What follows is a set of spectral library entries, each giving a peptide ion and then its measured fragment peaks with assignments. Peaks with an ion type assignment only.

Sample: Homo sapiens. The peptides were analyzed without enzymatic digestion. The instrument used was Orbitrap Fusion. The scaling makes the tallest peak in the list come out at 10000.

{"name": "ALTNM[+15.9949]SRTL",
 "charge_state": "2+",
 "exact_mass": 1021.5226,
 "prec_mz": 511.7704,
 "mzs": [86.096, 157.133, 185.128, 233.150, 369.184, 446.223, 458.272, 467.245, 476.282, 559.321, 623.318, 673.364, 737.363, 774.411, 790.388, 838.410, 1022.530],
 "intensities": [1031, 991, 643, 114, 105, 134, 134, 114, 356, 245, 294, 514, 798, 1276, 152, 2688, 10000],
 "ann": ["imm(L/I)", "a2+", "b2+", "y2+", "y6++", "b8++", "y4-H2O+", "y8-H2O++", "y4+", "y5-CH4SO+", "y5+", "y6-CH4SO+", "y6+", "y7-CH4SO+", "b7+", "y7+", "p+"]}
Probability: 99%

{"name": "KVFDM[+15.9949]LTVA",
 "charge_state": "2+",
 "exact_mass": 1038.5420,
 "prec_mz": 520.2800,
 "mzs": [84.081, 86.096, 120.081, 173.128, 189.123, 201.123, 263.070, 375.240, 410.139, 490.266, 573.304, 637.301, 722.392, 750.385, 787.441, 833.424, 851.433, 932.491, 950.503],
 "intensities": [1466, 2688, 741, 759, 2444, 497, 339, 481, 1001, 856, 852, 1628, 300, 1896, 382, 9385, 10000, 7593, 4226],
 "ann": ["imm(K-NH3)", "imm(L/I)", "imm(F)", "int TV-CO", "y2+", "int TV", "int DM[+15.9949]", "b3+", "int FDM[+15.9949]", "b4+", "b5-CH4SO+", "b5+", "a6+", "b6+", "b7-CH4SO+", "b7-H2O+", "b7+", "b8-H2O+", "b8+"]}
Probability: 99%

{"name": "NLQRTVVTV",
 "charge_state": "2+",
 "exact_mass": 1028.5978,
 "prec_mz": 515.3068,
 "mzs": [84.044, 86.096, 101.071, 118.086, 200.140, 201.123, 219.134, 228.135, 318.203, 512.295, 585.348, 596.319, 613.343, 674.420, 684.416, 712.412, 783.484, 802.478, 811.480, 884.531, 894.517, 912.526, 1029.607],
 "intensities": [437, 4566, 367, 1138, 1468, 1046, 4262, 733, 632, 655, 652, 351, 1323, 569, 1930, 4543, 2595, 2185, 10000, 354, 1633, 4830, 5685],
 "ann": ["imm(Q-NH3)", "imm(L/I)", "imm(Q)", "y1+", "a2+", "y2-H2O+", "y2+", "b2+", "y3+", "b4+", "a5+", "b5-NH3+", "b5+", "y6+", "a6+", "b6+", "a7+", "y7+", "b7+", "a8+", "b8-H2O+", "b8+", "p+"]}
Probability: 99%